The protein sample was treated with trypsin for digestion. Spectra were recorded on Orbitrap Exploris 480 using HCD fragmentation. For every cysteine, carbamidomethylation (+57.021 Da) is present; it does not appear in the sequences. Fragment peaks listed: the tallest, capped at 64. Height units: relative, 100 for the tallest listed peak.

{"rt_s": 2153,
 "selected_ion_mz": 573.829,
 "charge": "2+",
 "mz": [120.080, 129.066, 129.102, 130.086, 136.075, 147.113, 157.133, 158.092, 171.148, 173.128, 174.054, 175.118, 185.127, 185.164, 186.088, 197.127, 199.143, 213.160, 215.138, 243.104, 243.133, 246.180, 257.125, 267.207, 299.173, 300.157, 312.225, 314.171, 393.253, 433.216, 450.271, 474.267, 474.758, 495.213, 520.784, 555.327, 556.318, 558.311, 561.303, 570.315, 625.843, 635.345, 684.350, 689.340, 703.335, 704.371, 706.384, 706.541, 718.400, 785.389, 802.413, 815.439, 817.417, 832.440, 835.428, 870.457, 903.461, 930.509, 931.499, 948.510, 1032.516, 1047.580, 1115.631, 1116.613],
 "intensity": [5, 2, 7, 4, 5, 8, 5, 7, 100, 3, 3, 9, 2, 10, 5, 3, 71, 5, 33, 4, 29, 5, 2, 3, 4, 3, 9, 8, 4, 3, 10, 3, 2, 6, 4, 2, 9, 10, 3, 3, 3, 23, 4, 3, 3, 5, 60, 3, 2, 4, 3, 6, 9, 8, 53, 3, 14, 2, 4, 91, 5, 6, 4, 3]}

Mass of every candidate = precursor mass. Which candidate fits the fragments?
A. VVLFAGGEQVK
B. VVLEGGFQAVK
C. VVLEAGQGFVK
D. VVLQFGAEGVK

Candidate C.

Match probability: 0.99
Assigned peaks: 171.148 is a2, 948.510 is y9, 199.143 is b2, 706.384 is y7, 835.428 is y8, 215.138 is int LE-CO, 243.133 is int LE, 635.345 is y6, 185.164 is int VL-CO, 450.271 is y4, 312.225 is b3, 817.417 is y8-H2O, 147.113 is y1, 314.171 is int LEA, 129.102 is y1-H2O, 158.092 is int GQ-CO, 1047.580 is y10, 213.160 is int VL, 186.088 is int GQ, 120.080 is imm F, 246.180 is y2, 130.086 is y1-NH3, 393.253 is y3, 561.303 is y5-NH3, 930.509 is y9-H2O, 129.066 is int AG, 257.125 is int AGQ, 474.758 is y9^2